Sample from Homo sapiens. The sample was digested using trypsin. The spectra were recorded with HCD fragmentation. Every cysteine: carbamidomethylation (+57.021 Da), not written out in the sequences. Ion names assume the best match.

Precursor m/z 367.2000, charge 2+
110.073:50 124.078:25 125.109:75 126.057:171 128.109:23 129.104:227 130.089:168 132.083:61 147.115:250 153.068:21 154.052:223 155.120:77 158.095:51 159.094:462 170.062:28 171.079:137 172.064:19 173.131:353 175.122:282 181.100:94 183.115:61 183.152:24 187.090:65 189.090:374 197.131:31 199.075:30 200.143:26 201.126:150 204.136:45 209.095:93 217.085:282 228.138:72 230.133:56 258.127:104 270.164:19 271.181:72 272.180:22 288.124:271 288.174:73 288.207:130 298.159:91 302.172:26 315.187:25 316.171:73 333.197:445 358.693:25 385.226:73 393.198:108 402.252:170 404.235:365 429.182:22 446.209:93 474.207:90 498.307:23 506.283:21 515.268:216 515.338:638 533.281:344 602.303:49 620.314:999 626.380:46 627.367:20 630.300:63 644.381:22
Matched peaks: 147.115 = y1 +K; 333.197 = y2 +W; 404.235 = y3 +A; 533.281 = y4 +E; 620.314 = y5 +S; 201.126 = b2 +LS; 129.104 = y1-H2O; 130.089 = y1-NH3; 315.187 = y2-H2O; 316.171 = y2-NH3; 515.268 = y4-H2O; 602.303 = y5-H2O; 183.115 = b2-H2O; 173.131 = a2; 358.693 = prec-NH3²⁺; 189.090 = internal-SE-CO; 199.075 = internal-SE-H2O; 217.085 = internal-SE; 230.133 = internal-AW-CO; 258.127 = internal-AW; 288.124 = internal-SEA; 474.207 = internal-SEAW; 159.094 = Imm-W
Call: LSEAWK (firm)
Calculated monoisotopic mass: 732.3806 Da | Precursor error: +6.5 ppm | Source protein: Phostensin (PPP1R18, Q6NYC8) | Stretches of unproven order: none